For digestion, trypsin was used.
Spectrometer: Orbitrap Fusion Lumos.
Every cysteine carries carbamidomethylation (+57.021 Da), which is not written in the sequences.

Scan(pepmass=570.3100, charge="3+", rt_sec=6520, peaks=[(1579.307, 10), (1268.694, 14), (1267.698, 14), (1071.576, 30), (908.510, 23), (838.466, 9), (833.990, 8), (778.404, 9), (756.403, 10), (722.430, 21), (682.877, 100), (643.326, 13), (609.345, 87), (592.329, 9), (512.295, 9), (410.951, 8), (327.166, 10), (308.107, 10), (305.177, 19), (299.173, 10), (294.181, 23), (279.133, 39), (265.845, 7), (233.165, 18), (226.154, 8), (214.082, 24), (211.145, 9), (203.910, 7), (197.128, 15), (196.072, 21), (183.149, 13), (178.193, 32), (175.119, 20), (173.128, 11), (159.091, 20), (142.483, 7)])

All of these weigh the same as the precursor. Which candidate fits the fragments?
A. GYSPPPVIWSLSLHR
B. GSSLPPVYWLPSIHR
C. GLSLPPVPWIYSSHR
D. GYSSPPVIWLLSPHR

Option B. Number of matched b and y ions: 2 for A, 9 for B, 1 for C and 5 for D.

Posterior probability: 0.99
Matched peaks:
175.119	y1
512.295	y4
609.345	y5
305.177	y5^2+
722.430	y6
908.510	y7
1071.576	y8
1267.698	y10
682.877	y11^2+
214.082	b3-H2O
327.166	b4-H2O
183.149	int. LP-CO
197.128	int. PV
211.145	int. LP
294.181	int. PPV
643.326	int. PPVYW
756.403	int. PPVYWL
159.091	imm(W)
1268.694	y10 M+1